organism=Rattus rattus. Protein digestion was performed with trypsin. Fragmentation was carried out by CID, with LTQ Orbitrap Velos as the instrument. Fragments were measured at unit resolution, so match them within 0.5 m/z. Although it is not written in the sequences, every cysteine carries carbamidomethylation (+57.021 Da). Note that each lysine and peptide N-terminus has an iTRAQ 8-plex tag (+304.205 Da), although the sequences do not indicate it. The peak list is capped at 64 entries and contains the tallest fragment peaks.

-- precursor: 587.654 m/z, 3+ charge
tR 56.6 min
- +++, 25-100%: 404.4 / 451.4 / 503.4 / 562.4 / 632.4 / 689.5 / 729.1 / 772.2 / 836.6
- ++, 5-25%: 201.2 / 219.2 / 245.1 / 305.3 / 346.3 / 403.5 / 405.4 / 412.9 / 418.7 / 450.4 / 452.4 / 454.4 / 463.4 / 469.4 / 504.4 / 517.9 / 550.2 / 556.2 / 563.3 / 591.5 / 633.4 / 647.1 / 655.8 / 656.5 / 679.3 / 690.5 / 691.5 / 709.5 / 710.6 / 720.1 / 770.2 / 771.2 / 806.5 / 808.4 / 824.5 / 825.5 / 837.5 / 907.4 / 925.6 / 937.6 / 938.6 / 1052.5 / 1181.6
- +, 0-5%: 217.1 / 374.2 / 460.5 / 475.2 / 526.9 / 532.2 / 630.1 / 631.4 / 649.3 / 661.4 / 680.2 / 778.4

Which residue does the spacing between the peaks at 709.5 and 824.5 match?
A difference of 115.0 is observed; it matches aspartate (D), residue mass 115.0.

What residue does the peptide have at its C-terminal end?
Lysine, written K.

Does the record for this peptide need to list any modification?
None to report.

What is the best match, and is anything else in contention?
VVEGFTDEEK
Estimated confidence: 99%

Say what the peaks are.
451.4: y1, 404.4: b1, 836.6: b5, 503.4: b2, 632.4: b3, 562.4: y2-H2O, 689.5: b4, 709.5: y3, 469.4: b6²⁺, 824.5: y4, 937.6: b6, 647.1: b9-H2O²⁺, 679.3: y9²⁺, 463.4: y5²⁺, 517.9: b7-H2O²⁺, 452.4: y1 13C, 837.5: b5 13C, 1052.5: b7, 655.8: b9²⁺, 925.6: y5, 633.4: b3 13C, 938.6: b6 13C, 504.4: b2 13C, 691.5: y3-H2O, 418.7: b5²⁺, 690.5: b4 13C, 591.5: b8²⁺, 405.4: b1 13C, 806.5: y4-H2O, 825.5: y4 13C, 1181.6: b8, 563.3: y2-H2O 13C, 710.6: y3 13C, 412.9: y4²⁺, 630.1: y8²⁺, 526.9: b7²⁺

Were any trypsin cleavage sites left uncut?
No missed sites.

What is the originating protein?
Ubiquitin-protein ligase E3C (Ube3c, D3ZHB7, Rattus norvegicus), residues 999 to 1008 (shared; other genes: 1).

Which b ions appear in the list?
b1, b2, b3, b4, b5, b6, b7, b8 and b9.